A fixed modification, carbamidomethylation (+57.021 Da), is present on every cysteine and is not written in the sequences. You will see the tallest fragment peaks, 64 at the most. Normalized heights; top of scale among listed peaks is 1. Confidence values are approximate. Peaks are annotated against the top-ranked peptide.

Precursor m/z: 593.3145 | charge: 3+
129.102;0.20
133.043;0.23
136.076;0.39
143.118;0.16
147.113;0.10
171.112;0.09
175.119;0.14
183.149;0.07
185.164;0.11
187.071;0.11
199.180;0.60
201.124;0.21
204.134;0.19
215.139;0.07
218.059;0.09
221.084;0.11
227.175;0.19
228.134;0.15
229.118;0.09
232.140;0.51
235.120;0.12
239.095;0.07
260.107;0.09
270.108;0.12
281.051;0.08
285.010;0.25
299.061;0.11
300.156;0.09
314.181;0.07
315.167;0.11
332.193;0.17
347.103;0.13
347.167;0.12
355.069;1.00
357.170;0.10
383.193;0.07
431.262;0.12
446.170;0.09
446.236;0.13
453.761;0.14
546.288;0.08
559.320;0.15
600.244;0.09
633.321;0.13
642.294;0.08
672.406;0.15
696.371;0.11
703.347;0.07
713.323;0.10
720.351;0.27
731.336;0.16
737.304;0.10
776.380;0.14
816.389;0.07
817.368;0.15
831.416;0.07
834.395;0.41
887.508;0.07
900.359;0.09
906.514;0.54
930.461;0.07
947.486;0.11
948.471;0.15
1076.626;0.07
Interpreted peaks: 175.119 (y1 +R), 232.140 (y2 +G), 347.167 (y3 +D), 446.236 (y4 +V), 559.320 (y5 +I), 672.406 (y6 +L), 906.514 (y8 +PH), 453.761 (y8^2), 1076.626 (y10 +GL), 696.371 (y13^2 +GEE), 776.380 (y14^2 +C), 227.175 (b2 +LL), 199.180 (a2), 300.156 (internal EGL), 347.103 (internal CGE), 133.043 (C(cam) immonium)
Match: LLCGEEGLPHLIVDGR
Confidence in the match: high
Mods: only the fixed ones
Elemental formula: C77H128N22O24S
Calculated mass: 1776.9193 Da
Precursor mass error: +1.4 ppm
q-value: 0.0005
Specificity: one end was not made by the enzyme

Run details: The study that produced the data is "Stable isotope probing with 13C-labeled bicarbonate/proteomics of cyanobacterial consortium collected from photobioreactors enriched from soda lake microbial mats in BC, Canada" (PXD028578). Species: Phormidium sp. OSCR. Cleaved with trypsin. Tandem mass spectra were obtained on Q Exactive by means of HCD fragmentation.